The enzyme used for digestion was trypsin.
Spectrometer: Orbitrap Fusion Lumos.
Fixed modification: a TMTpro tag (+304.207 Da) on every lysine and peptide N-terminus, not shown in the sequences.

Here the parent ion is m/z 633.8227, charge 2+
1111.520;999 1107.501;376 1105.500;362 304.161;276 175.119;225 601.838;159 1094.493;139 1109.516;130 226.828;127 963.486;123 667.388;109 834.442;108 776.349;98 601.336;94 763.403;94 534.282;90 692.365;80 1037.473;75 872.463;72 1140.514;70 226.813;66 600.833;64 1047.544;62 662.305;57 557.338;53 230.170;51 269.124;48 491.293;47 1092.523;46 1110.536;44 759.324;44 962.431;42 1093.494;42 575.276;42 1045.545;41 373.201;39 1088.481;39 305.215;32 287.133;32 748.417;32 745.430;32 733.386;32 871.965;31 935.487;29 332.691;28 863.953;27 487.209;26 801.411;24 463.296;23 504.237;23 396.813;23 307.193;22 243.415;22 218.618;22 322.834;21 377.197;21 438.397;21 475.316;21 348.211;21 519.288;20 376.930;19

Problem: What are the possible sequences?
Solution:
1) WNSAAEER - 99%

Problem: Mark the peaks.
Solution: 175.119 is y(1); 304.161 is y(2); 504.237 is y(4); 575.276 is y(5); 662.305 is y(6); 776.349 is y(7); 491.293 is b(1); 692.365 is b(3); 763.403 is b(4); 834.442 is b(5); 963.486 is b(6); 1092.523 is b(7); 287.133 is y(2)-NH3; 487.209 is y(4)-NH3; 759.324 is y(7)-NH3; 463.296 is a(1); 935.487 is a(6); 305.215 is whole tag

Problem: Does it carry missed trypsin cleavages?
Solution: Missed cleavages: none.

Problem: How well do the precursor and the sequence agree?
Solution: Computed m/z 633.8235, giving -1.3 ppm error.

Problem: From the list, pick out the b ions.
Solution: b1, b3, b4, b5, b6 and b7.